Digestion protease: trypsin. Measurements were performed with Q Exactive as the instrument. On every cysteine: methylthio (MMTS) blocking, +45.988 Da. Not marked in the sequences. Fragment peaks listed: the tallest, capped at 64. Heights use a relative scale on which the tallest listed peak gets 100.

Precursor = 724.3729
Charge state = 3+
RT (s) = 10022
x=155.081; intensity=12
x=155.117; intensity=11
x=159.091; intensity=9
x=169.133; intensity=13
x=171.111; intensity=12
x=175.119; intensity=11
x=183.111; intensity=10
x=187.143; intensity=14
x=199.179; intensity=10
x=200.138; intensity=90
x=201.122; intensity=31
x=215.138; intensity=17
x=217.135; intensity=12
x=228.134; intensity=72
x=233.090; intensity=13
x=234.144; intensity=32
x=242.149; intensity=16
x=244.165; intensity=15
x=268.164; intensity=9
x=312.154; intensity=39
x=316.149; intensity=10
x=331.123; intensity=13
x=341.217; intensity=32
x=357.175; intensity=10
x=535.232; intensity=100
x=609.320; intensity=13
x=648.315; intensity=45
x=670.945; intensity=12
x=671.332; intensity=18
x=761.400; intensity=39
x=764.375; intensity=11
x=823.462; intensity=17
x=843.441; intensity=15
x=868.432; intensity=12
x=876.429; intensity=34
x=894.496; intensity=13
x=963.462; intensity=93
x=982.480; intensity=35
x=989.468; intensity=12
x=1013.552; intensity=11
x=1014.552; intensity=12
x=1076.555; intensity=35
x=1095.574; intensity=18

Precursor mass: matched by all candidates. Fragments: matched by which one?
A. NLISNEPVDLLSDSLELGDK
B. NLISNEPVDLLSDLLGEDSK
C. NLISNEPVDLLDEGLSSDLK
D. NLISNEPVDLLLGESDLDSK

B, i.e. NLISNEPVDLLSDLLGEDSK. Matched b and y ions stand at 9 for A, 12 for B, 7 for C and 8 for D.

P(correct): 99%
Ion assignments: 234.144 y(2) | 535.232 y(5) | 648.315 y(6) | 761.400 y(7) | 876.429 y(8) | 963.462 y(9) | 1076.555 y(10) | 228.134 b(2) | 341.217 b(3) | 671.332 b(6) | 982.480 b(9) | 1095.574 b(10) | 316.149 y(6)-NH3 2+ | 200.138 a(2) | 171.111 internal LG | 183.111 internal IS-H2O | 201.122 internal IS | 312.154 internal PVD | 331.123 internal SNE